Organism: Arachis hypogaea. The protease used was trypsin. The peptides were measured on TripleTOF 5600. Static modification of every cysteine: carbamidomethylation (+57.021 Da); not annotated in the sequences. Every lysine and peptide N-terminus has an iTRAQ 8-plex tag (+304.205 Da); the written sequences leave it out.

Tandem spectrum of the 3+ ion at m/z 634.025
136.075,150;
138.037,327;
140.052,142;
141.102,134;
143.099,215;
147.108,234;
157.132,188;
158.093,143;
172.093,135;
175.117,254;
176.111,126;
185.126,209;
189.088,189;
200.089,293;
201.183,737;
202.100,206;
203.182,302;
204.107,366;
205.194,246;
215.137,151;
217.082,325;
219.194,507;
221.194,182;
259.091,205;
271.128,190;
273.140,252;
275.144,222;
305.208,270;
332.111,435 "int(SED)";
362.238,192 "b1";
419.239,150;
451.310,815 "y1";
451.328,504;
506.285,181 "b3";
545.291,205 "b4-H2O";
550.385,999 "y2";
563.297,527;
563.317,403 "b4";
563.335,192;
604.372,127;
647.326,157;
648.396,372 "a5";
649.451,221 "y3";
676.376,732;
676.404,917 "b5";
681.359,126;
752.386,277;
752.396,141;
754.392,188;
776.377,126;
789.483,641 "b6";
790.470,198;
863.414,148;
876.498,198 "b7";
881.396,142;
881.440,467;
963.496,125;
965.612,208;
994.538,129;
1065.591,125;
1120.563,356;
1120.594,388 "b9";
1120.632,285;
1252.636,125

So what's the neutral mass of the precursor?
In daltons, 1899.053, from (m/z − 1.00728) × 3.

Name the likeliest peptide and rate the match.
GGSGLISEDMVVK
Confidence in the match: high

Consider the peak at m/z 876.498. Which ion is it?
mz=876.498; ion=b7; description=the first 7 residues (GGSGLIS), charge 1+

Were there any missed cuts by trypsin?
It has none.

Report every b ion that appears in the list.
b1, b3, b4, b5, b6, b7 and b9.